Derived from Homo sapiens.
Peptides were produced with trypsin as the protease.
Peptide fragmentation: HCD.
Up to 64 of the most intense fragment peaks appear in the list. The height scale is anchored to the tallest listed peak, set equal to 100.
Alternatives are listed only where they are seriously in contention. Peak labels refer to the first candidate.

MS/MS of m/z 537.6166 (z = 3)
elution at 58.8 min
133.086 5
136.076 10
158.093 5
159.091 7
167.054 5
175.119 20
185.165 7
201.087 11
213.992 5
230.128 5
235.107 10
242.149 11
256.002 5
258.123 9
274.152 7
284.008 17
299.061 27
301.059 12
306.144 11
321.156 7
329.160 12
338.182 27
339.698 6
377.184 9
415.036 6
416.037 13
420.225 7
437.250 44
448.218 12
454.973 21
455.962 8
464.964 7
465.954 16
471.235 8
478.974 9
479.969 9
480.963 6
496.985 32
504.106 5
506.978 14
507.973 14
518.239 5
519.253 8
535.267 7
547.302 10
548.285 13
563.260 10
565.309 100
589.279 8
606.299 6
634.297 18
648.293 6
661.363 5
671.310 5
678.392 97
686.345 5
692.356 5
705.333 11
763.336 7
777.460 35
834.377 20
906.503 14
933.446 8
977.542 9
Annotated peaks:
mz,ion
175.119,y1 +R
338.182,y2 +Y
437.250,y3 +V
565.309,y4 +Q
678.392,y5 +L
339.698,y5²⁺
777.460,y6 +V
906.503,y7 +E
977.542,y8 +A
258.123,b2 +WA
329.160,b3 +A
563.260,b5 +YA
634.297,b6 +A
705.333,b7 +A
834.377,b8 +E
933.446,b9 +V
158.093,y1-NH3
321.156,y2-NH3
420.225,y3-NH3
547.302,y4-H2O
548.285,y4-NH3
661.363,y5-NH3
230.128,a2
535.267,a5
606.299,a6
201.087,int. AE
235.107,int. AY
242.149,int. LQ
306.144,int. AAY
377.184,int. AAYA
136.076,imm(Y)
159.091,imm(W)
Peptide: WAAYAAAEVLQVYR, near certain, 99%
Formula: C76H111N19O20
Precursor mass error: +1.7 ppm
Matched intensity: 64%
Cleavages seen: 11 of 13
Protein: NF-kappa-B inhibitor delta (NFKBID, Q8NI38)
Position in protein: 63-76
Organism: Homo sapiens
Neutral mass: 1609.828 Da